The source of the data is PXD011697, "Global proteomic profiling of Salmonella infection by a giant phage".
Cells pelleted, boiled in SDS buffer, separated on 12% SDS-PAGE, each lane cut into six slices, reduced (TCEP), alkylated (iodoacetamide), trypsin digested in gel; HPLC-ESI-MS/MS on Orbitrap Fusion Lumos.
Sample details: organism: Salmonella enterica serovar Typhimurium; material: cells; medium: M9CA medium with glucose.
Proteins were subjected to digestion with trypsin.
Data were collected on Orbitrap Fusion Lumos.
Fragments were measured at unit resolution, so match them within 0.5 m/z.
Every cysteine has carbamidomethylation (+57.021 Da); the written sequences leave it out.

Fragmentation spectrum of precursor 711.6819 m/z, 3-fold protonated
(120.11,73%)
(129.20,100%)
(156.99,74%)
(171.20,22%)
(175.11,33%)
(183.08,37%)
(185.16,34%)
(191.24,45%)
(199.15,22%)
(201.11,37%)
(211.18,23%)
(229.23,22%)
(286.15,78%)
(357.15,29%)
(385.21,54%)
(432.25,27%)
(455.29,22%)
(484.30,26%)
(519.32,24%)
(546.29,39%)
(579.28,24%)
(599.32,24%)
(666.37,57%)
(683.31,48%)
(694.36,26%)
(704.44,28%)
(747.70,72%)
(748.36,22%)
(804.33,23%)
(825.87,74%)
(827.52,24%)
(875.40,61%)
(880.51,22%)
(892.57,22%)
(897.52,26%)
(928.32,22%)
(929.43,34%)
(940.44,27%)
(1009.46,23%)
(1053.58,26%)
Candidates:
1. AFGDGLFLALAETTM[Oxidation]DFAAR	90%
Calculated mass: 2132.0248 Da
Precursor mass error: -0.5 ppm
Matched intensity: 29%
Bond coverage: 6 of 19
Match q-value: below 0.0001
Precursor neutral mass: 2132.024 Da
Explained peaks:
120.11	imm(F)
156.99	y1-H2O
175.11	y1
191.24	a2
201.11	b2-H2O
229.23	y2-NH3
579.28	y5
704.44	b14++ or y13-H2O++
827.52	y7
892.57	b9
928.32	y8
929.43	y17++